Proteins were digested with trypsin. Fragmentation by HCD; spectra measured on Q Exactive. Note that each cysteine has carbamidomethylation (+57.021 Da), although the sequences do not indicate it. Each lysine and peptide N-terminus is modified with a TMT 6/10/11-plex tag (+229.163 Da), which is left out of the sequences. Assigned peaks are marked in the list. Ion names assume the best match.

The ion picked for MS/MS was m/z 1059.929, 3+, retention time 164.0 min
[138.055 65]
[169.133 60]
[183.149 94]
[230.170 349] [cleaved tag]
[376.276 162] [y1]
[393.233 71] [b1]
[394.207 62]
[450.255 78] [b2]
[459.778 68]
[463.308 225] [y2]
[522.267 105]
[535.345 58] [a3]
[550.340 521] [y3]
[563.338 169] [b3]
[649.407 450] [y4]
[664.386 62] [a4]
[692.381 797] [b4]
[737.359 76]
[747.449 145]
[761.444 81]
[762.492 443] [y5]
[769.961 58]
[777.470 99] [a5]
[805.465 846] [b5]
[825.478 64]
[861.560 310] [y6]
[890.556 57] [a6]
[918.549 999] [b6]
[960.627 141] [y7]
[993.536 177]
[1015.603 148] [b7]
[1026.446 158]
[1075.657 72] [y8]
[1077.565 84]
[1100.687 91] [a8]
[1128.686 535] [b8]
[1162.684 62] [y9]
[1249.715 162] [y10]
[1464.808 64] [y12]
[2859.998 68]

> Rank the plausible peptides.
1. YGIEILPLPVM[Oxidation]GGQSQSSDVVIVSSK | 90%

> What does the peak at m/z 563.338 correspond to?
The annotation at m/z 563.338 is b3, which stands for the first 3 residues (YGI), charge 1+.

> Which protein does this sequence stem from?
Protein OS-9 (OS9, Q13438), residues 41 to 66.